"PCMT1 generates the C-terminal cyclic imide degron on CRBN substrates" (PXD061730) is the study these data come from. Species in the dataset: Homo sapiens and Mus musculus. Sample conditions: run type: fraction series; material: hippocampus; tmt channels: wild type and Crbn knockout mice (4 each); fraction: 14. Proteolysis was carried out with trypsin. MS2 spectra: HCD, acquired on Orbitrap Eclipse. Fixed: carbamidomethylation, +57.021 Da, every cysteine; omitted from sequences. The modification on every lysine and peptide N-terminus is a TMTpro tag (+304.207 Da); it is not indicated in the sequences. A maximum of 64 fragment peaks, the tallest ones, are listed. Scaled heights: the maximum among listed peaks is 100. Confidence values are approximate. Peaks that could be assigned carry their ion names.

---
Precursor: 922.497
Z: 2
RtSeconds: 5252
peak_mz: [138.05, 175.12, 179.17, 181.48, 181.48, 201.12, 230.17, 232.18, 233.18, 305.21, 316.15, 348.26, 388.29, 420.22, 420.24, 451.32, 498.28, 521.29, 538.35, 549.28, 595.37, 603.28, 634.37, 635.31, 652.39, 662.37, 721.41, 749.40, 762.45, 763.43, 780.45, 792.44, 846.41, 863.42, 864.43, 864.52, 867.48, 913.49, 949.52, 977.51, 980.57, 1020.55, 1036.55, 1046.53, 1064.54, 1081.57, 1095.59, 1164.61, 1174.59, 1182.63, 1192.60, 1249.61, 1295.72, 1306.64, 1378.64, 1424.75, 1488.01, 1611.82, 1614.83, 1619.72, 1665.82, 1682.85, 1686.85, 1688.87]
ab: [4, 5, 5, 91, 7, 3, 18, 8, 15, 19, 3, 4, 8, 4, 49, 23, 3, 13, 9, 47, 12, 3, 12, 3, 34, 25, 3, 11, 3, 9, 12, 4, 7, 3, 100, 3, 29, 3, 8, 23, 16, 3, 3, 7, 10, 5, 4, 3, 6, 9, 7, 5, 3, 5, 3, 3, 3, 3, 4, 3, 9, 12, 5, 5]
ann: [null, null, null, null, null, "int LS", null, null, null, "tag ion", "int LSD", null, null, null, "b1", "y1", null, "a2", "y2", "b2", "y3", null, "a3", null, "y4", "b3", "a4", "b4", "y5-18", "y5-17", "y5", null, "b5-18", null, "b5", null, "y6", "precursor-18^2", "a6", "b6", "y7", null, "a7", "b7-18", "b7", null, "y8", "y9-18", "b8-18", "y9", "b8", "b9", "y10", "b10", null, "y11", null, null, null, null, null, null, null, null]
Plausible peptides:
  DELSDISQGGSK [very strong, 99%]
Molecular formula: C65[13C]14H132N16[15N]4O29
Monoisotopic mass: 1842.9820 Da
Share of listed intensity explained: 69%
Residues the ladder does not order: none